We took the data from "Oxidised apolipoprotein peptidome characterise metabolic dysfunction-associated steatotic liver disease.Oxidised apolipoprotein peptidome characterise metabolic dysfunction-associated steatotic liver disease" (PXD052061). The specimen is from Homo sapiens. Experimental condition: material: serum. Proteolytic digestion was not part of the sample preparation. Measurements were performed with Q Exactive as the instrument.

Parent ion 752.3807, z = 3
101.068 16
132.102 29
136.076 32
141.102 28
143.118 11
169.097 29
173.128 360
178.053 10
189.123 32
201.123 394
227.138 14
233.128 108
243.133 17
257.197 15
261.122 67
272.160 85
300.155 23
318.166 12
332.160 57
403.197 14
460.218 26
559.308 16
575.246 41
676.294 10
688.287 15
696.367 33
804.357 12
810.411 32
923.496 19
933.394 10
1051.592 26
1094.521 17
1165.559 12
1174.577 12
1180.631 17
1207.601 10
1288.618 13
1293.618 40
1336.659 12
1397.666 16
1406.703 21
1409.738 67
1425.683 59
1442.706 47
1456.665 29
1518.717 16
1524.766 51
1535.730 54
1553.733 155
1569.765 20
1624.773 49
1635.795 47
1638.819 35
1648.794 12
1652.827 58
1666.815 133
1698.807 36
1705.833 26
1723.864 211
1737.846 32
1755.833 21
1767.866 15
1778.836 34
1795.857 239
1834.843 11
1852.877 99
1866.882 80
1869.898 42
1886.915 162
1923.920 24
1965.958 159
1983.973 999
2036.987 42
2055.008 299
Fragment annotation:
1983.973	y17
201.123	b2
173.128	a2
2055.008	y18
1723.864	y15
1886.915	y16
1965.958	y17-H2O
233.128	internal PY-CO
272.160	b3
1409.738	y12
261.122	internal PY
1652.827	y14
332.160	internal APY
1524.766	y13
1635.795	y14-NH3
2036.987	y18-H2O
1869.898	y16-NH3
575.246	internal PYAQD
696.367	y6
136.076	immonium Y
810.411	y7
189.123	y2
132.102	y1
169.097	internal AP
141.102	internal AP-CO
1705.833	y15-H2O
460.218	internal PYAQ
1051.592	y9
300.155	y3-H2O
923.496	y8
243.133	internal LE
1180.631	y10
559.308	y5
403.197	internal APYA
318.166	y3
676.294	internal PYAQDT
Assignment: SLAPYAQDTQEKLNHQLEGL
Conf.: 0.99
Close rivals: none
Modified residues: none | Molecular formula: C98H155N27O34 | Theoretical neutral mass: 2254.1230 Da | Share of listed intensity explained: 72% | Bonds covered: 16 of 19 | Organism: Homo sapiens | Measured neutral mass: 2254.120 Da | Order taken from the database: S1-L2, T9-Q10, Q16-L17